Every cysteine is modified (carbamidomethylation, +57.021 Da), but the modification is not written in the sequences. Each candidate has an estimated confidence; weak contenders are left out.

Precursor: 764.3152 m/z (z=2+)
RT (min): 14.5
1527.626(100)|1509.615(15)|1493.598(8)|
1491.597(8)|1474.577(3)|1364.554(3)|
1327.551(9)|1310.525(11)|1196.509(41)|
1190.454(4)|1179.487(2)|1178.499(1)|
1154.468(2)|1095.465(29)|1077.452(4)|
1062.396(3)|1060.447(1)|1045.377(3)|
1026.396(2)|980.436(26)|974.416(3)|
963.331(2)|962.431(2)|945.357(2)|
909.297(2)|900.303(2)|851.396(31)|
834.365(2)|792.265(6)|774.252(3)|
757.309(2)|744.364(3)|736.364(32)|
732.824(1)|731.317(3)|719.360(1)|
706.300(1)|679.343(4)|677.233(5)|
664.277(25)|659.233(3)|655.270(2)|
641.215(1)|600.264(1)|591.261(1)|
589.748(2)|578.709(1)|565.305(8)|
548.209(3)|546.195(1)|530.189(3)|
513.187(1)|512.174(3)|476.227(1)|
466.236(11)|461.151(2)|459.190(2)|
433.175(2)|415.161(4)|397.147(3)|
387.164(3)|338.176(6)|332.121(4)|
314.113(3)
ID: EAMTDEDGNVQYR
Confidence in the match: very high, 99%
Also possible: none
PTMs: none
Molecular formula: C61H94N18O26S
Monoisotopic mass: 1526.6307 Da
Protein match: Sm domain-containing protein (PDIGIT_LOCUS9513, A0A9W4UIN8)
Taxon: Periconia digitata
Precursor neutral mass: 1526.616 Da
Order taken from the database: E1-A2, Y12-R13
Marked peaks: 314.113 b3-18; 332.121 b3; 338.176 y2; 415.161 b4-18; 433.175 b4; 461.151 TDED internal; 466.236 y3; 530.189 b5-18; 565.305 y4; 589.748 y10-18^2; 655.270 y11-18^2; 659.233 b6-18; 664.277 y11^2; 677.233 b6; 679.343 y5; 736.364 y6; 774.252 b7-18; 792.265 b7; 834.365 y7-17; 851.396 y7; 962.431 y8-18; 963.331 b9; 980.436 y8; 1045.377 b10-17; 1062.396 b10; 1077.452 y9-18; 1095.465 y9; 1178.499 y10-18; 1179.487 y10-17; 1190.454 b11; 1196.509 y10; 1310.525 y11-17; 1327.551 y11; 1527.626 p

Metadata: organism=Periconia digitata. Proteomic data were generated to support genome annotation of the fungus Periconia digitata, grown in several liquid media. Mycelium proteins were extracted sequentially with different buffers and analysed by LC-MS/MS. The sample: strain: Y3 (CNCM I-4278); material: mycelium. The digest was prepared with trypsin. The instrument used was timsTOF Pro.